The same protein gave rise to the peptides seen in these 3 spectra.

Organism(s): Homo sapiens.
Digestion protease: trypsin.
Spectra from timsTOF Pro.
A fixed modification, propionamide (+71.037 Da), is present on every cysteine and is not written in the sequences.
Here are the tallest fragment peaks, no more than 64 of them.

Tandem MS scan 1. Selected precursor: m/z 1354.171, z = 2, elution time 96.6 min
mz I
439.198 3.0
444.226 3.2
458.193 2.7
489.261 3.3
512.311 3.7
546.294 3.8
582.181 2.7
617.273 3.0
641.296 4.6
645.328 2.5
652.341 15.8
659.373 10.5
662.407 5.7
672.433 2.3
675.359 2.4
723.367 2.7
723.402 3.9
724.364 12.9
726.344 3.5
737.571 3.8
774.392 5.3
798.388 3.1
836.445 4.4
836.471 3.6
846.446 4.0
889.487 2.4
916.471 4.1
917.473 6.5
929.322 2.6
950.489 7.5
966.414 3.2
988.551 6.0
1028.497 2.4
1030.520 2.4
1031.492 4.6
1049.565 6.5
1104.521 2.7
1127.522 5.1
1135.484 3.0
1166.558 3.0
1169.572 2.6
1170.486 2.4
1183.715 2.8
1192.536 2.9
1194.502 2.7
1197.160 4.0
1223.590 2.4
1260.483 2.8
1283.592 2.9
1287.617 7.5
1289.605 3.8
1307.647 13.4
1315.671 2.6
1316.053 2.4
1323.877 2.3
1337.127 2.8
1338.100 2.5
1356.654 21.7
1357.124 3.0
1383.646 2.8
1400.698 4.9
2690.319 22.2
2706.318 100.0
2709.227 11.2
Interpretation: VAEVLFDAADANAIEEVNLAYENVK
Confidence in the match: firm
Peak assignments: 489.261 is y4 | 652.341 is y5 +Y | 723.367 is y6 +A | 836.445 is y7 +L | 950.489 is y8 +N | 1049.565 is y9 +V | 1307.647 is y11 +EE | 512.311 is b5 | 659.373 is b6 +F | 774.392 is b7 +D | 916.471 is b9 +AA | 1031.492 is b10 +D | 1287.617 is b13 +ANA | 1400.698 is b14 +I | 1289.605 is y11-H2O | 1383.646 is b14-NH3

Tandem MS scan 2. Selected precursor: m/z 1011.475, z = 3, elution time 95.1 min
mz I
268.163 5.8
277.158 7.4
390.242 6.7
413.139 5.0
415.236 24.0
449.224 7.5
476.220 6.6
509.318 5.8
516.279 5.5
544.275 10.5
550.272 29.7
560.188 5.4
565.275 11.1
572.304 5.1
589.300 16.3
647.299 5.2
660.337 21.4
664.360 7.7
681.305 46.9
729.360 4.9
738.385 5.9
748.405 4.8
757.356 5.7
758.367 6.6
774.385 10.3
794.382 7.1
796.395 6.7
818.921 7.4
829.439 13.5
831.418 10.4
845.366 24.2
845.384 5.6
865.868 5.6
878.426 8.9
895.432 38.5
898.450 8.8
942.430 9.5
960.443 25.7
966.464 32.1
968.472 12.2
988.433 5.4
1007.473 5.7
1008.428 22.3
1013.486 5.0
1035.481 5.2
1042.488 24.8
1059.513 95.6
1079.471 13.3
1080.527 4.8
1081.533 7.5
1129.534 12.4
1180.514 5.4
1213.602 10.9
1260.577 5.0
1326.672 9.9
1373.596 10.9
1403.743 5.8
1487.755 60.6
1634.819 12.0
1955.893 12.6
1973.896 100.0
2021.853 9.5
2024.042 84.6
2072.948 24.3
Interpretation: M(ox)NTLLANGEVPGLFEGDEYATLMTQCK
Confidence in the match: firm
Peak assignments: 449.224 is y3 +QCK | 550.272 is y4 +T | 681.305 is y5 +M | 794.382 is y6 +L | 895.432 is y7 +T | 966.464 is y8 +A | 1129.534 is y9 +Y | 565.275 is y9^2 | 1373.596 is y11 +DE | 1973.896 is y17 | 2072.948 is y18 +V | 476.220 is b4 | 589.300 is b5 +L | 660.337 is b6 +A | 774.385 is b7 +N | 831.418 is b8 +G | 960.443 is b9 +E | 1059.513 is b10 +V | 1213.602 is b12 +PG | 1326.672 is b13 +L | 878.426 is y7-NH3 | 845.366 is y14-NH3^2 | 1955.893 is y17-H2O | 757.356 is b7-NH3 | 942.430 is b9-H2O | 1042.488 is b10-NH3 | 268.163 is int. PGL | 415.236 is int. PGLF | 544.275 is int. PGLFE

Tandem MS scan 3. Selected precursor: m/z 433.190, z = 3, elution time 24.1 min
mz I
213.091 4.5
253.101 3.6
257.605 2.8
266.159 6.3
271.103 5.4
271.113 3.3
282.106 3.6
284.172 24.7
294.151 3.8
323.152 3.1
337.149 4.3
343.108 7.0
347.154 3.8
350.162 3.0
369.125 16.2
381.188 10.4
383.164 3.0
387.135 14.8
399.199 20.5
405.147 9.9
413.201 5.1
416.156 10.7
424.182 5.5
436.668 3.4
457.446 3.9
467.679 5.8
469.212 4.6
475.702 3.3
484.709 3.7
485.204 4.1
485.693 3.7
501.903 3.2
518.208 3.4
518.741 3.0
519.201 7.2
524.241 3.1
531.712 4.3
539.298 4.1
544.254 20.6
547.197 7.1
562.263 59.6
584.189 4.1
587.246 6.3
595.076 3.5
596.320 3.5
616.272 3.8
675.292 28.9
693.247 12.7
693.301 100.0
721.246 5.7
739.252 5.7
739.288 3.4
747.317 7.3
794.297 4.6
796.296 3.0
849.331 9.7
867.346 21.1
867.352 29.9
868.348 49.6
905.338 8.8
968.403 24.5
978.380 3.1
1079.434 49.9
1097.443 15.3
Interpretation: SLETCMYDHK
Confidence in the match: firm
Peak assignments: 284.172 is y2 +HK | 399.199 is y3 +D | 562.263 is y4 +Y | 693.301 is y5 +M | 347.154 is y5^2 | 867.352 is y6 +C | 968.403 is y7 +T | 484.709 is y7^2 | 1097.443 is y8 +E | 381.188 is y3-H2O | 544.254 is y4-H2O | 675.292 is y5-H2O | 849.331 is y6-H2O | 475.702 is y7-H2O^2 | 1079.434 is y8-H2O | 413.201 is b4-H2O | 587.246 is b5-H2O | 387.135 is int. ETC-H2O | 405.147 is int. ETC | 416.156 is int. YDH | 547.197 is int. MYDH | 584.189 is int. CMYD

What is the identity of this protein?
Cytoplasmic dynein 1 heavy chain 1 (DYNC1H1, Q14204).